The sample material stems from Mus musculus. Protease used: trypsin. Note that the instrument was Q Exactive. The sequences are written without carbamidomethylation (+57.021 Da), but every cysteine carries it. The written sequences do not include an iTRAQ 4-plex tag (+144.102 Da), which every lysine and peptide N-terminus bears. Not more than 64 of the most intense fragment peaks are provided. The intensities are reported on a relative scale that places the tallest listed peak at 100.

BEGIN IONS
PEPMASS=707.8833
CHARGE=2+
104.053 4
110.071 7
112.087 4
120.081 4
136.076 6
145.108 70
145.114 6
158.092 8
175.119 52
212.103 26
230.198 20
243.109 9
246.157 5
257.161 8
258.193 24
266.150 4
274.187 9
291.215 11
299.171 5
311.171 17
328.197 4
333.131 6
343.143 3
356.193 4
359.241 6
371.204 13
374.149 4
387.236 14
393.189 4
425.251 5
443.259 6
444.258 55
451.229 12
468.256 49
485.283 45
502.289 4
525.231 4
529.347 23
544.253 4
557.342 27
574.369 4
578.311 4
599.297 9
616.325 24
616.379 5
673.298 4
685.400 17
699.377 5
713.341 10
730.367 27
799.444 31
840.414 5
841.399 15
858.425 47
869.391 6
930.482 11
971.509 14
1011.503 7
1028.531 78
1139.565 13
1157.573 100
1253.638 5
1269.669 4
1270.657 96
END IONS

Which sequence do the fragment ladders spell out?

Precursor m/z 707.8833, charge 2+, neutral mass 1413.752 Da.

y series read C-terminus first; origin at water plus a proton (19.018):
y1 175.119: +156.101 = R
y2 274.187: +99.068 = V
y4 485.283: +211.096 = possibly N + P
y5 616.325: +131.042 = M
y6 730.367: +114.042 = N
y7 858.425: +128.058 = Q
y8 971.509: +113.084 = L/I
y9 1028.531: +57.022 = G
y10 1157.573: +129.042 = E
The gap from the last y ion to the whole peptide (MH+) is 257.19, which corresponds to L/I with the terminal +144.10

The b-ion series, read from the N-terminus, with a start of 1.007 (one proton):
b1 258.193: +257.186 = L/I with the terminal +144.10
b2 387.236: +129.043 = E
b3 444.258: +57.022 = G
b4 557.342: +113.084 = L/I
b5 685.400: +128.058 = Q
b6 799.444: +114.044 = N
b7 930.482: +131.038 = M

These steps get as far as LEGLQNM[211.096 Da]VR, leaving the gaps open. Each L may be isoleucine.

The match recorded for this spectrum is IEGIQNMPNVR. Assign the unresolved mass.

211.096 = PN (calculated 211.096)
Peptide mass: 1413.752 Da (calculated).

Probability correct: 99%
Assigned peaks: y1 at 175.119, y2 at 274.187, y4 at 485.283, y5 at 616.325, y6 at 730.367, y7 at 858.425, y8 at 971.509, y9 at 1028.531, y10 at 1157.573, b1 at 258.193, b2 at 387.236, b3 at 444.258, b4 at 557.342, b5 at 685.400, b6 at 799.444, b7 at 930.482, y1-17 at 158.092, y2-17 at 257.161, y3-17 at 371.204, y4-17 at 468.256, y5-17 at 599.297, y6-17 at 713.341, y7-17 at 841.399, y9-17 at 1011.503, y10-18 at 1139.565, a1 at 230.198, a2 at 359.241, a4 at 529.347, precursor-17^2+ at 699.377, internal PN at 212.103, internal QN at 243.109, internal GIQ at 299.171, internal PNV at 311.171, internal NMP at 343.143, internal IQN at 356.193, internal QNM at 374.149, Imm-M at 104.053, Imm-R-17 at 112.087, cleaved tag at 145.108